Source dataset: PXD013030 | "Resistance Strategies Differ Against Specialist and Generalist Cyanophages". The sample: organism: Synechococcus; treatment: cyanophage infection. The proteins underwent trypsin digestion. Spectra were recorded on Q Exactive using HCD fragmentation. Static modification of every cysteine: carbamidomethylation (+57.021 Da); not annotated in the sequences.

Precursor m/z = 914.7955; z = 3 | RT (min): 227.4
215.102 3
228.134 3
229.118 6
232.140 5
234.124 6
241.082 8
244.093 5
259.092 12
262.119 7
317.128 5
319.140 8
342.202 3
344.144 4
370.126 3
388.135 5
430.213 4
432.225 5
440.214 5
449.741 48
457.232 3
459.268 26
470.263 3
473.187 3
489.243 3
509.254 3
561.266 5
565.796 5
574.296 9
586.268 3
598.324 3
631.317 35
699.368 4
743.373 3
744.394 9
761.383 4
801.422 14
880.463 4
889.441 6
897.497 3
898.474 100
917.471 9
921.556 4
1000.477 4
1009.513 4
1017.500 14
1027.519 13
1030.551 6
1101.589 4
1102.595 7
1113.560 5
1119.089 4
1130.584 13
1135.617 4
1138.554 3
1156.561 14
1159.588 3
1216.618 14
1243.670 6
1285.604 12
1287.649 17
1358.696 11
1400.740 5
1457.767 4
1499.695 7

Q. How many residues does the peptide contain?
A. Peptide length = 26 residues.

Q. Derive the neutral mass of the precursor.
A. It comes to 2741.365 Da, via (m/z − 1.00728) × 3.

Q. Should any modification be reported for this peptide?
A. Yes, it is modified: deamidation on N21.

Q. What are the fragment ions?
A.
232.14,y2+ +GR
459.27,y5+ +GGL
574.30,y6+ +N[Deamidated]
631.32,y7+ +G
744.39,y8+ +L
801.42,y9+ +G
898.47,y10+ +P
449.74,y10++
1027.52,y11+ +E
1156.56,y12+ +E
1285.60,y13+ +E
1499.70,y15+ +DV
262.12,b2+ +NF
319.14,b3+ +G
432.23,b4+ +I
561.27,b5+ +E
761.38,b7+ +SL
889.44,b8+ +Q
1017.50,b9+ +Q
1130.58,b10+ +I
1243.67,b11+ +L
1358.70,b12+ +D
1457.77,b13+ +V
1009.51,y11-H2O+
1138.55,y12-H2O+
743.37,b7-H2O+
1000.48,b9-NH3+
1113.56,b10-NH3+
234.12,a2+
1102.60,a10+
215.10,DV internal
228.13,GLG internal
229.12,LD internal
241.08,EE-H2O internal
259.09,EE internal
342.20,ILD internal
344.14,DVE internal
370.13,EEE-H2O internal
388.14,EEE internal
440.21,PGLGN[Deamidated] internal
457.23,LDVE internal
470.26,QILD internal
473.19,DVEE internal

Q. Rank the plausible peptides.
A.
  NFGIESLQQILDVEEEPGLGN[Deamidated]GGLGR, 99%

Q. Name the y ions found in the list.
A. y2, y5, y6, y7, y8, y9, y10, y11, y12, y13 and y15.

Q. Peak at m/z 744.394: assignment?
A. Ion: y8+. m/z: 744.394. Corresponds to the last 8 residues (LGNGGLGR), charge 1+.

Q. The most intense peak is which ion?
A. m/z 898.474 is assigned as y10+, that is, the last 10 residues (PGLGNGGLGR), charge 1+.